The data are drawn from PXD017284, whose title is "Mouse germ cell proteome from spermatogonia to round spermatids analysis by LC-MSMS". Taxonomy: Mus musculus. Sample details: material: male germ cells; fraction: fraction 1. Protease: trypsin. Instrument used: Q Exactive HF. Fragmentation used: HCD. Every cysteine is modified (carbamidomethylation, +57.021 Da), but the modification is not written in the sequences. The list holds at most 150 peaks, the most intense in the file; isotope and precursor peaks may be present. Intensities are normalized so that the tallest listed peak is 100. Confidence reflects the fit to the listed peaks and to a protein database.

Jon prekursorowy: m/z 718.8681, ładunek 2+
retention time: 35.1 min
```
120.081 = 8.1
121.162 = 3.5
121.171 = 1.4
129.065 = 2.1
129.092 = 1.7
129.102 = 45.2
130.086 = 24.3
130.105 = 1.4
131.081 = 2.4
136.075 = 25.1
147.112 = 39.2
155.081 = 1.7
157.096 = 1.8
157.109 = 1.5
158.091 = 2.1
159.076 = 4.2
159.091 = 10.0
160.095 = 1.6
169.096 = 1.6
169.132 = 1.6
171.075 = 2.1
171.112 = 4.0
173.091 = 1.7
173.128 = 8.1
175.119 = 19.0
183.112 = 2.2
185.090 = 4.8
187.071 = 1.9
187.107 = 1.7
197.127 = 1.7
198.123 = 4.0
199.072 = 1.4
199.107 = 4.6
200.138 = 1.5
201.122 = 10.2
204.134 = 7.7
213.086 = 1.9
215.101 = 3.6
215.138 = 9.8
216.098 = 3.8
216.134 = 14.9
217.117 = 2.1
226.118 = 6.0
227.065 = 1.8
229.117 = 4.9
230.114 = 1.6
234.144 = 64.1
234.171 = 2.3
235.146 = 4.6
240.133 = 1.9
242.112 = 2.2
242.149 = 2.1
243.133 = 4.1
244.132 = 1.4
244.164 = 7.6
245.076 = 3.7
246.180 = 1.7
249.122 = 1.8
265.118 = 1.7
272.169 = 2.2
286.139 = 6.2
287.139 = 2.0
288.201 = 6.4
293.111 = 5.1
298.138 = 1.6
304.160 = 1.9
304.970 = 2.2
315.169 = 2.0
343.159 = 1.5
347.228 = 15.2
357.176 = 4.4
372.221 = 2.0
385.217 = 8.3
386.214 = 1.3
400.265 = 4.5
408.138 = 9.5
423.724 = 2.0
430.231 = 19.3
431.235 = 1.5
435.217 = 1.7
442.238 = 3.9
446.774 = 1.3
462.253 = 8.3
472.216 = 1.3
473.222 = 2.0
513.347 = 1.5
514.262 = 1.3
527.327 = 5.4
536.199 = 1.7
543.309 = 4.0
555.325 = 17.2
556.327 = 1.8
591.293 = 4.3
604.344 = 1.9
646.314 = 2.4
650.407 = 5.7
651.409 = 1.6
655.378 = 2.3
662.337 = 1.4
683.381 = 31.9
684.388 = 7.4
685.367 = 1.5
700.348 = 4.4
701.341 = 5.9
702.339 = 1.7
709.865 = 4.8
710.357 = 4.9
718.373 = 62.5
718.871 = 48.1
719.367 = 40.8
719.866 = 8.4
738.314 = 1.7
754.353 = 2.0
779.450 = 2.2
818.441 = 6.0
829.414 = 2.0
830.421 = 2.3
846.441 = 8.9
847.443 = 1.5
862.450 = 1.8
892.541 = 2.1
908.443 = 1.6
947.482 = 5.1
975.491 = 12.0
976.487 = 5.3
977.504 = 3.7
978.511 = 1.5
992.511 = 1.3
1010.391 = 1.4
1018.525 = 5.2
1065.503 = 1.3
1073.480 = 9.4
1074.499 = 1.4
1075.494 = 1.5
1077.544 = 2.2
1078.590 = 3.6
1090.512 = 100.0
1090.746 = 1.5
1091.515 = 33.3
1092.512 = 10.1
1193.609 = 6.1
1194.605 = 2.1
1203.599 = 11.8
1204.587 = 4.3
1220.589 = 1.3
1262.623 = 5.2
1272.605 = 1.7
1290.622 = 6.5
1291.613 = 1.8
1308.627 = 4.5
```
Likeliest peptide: RVEGIQYEDISK
Match probability: 99%
Could also be: -
Modifications: none | Calculated monoisotopic mass: 1435.7307 Da | Precursor mass error: -6.3 ppm | Intensity explained: 66% | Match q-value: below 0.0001 | Organism: Mus musculus | Precursor neutral mass: 1435.722 Da | Residues the ladder does not order: R1-E3
Interpreted peaks: b9 1090.512 | y2 234.144 | parent++ 718.871 | y1-H2O 129.102 | parent++ isotope 719.367 | y1 147.112 | b9 isotope 1091.515 | b6 683.381 | Imm-Y 136.075 | y1-NH3 130.086 | b5 555.325 | y3 347.228 | y2-H2O 216.134 | b8 975.491 | b10 1203.599 | int. IS 201.122 | b9 2nd isotope 1092.512 | int. YED 408.138 | b9-NH3 1073.480 | b7 846.441 | parent++ 2nd isotope 719.866 | b3 385.217 | y4 462.253 | int. IS-CO 173.128 | b6 isotope 684.388 | b11 1290.622 | int. VEG 286.139 | a5 527.327 | b8 isotope 976.487 | y11-H2O 1262.623 | int. YE 293.111 | int. VE 229.117 | parent-NH3++ 710.357 | parent-H2O++ 709.865 | y2 isotope 235.146 | y5 591.293 | int. EG-CO 159.076 | int. GI 171.112 | b4 442.238 | int. ED 245.076 | int. IS-H2O 183.112 | y2-NH3 217.117 | int. IQ 242.149 | y6 754.353 | b7-NH3 829.414 | b7++ 423.724 | int. VEG isotope 287.139 | int. EG 187.071 | int. ED-H2O 227.065 | b5 isotope 556.327 | int. QYED 536.199 | int. YE-CO 265.118 | b11-H2O 1272.605 | b7 isotope 847.443 | y1-H2O isotope 130.105